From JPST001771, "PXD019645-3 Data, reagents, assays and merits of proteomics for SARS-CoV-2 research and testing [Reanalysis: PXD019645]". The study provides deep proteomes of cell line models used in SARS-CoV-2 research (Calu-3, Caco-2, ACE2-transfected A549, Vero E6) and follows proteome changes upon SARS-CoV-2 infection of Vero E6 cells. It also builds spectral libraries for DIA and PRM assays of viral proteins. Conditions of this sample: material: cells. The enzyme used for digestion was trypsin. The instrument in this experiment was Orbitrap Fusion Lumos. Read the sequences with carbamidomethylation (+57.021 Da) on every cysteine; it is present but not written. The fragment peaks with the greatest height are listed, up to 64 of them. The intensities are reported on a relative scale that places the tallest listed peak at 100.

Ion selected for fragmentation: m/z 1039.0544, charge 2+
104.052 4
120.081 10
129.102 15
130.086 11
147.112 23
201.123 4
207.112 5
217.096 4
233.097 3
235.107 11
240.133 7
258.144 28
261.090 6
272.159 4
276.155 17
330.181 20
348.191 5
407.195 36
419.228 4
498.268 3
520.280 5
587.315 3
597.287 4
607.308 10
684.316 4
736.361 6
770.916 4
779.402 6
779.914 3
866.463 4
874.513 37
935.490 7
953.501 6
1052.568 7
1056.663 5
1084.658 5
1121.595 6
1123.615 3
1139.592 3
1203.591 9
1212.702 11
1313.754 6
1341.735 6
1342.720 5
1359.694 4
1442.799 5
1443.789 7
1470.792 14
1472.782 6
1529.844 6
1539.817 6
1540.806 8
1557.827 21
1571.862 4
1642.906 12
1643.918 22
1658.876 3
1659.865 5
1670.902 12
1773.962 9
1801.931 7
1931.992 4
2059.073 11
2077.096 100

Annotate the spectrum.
{"y1": 147.11, "y2": 276.16, "y3": 407.20, "y4": 520.28, "y5": 607.31, "y6": 736.36, "y10": 1203.59, "y11": 1359.69, "y12": 1472.78, "y14": 1658.88, "b2": 235.11, "b3": 348.19, "b4": 419.23, "b8": 874.51, "b10": 1084.66, "b11": 1212.70, "b12": 1341.74, "b13": 1470.79, "b14": 1557.83, "b15": 1670.90, "b16": 1801.93, "y1-H2O": 129.10, "y1-NH3": 130.09, "y2-H2O": 258.14, "b2-H2O": 217.10, "b3-H2O": 330.18, "b6-H2O": 587.32, "b14-H2O": 1539.82, "b14-NH3": 1540.81, "a2": 207.11, "a12": 1313.75, "a13": 1442.80, "a15": 1642.91, "a16": 1773.96, "precursor": 2077.10, "internal-SL": 201.12, "internal-ME-CO": 233.10, "internal-ME": 261.09, "internal-SLA": 272.16, "internal-PLQEE": 597.29, "internal-PLQEES": 684.32, "M immonium": 104.05, "F immonium": 120.08, "a15 isotope": 1643.92}

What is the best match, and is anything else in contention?
FSLASVLRPLQEESIMEK
Chance of being right: 99%

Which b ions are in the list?
b2, b3, b4, b8, b10, b11, b12, b13, b14, b15 and b16.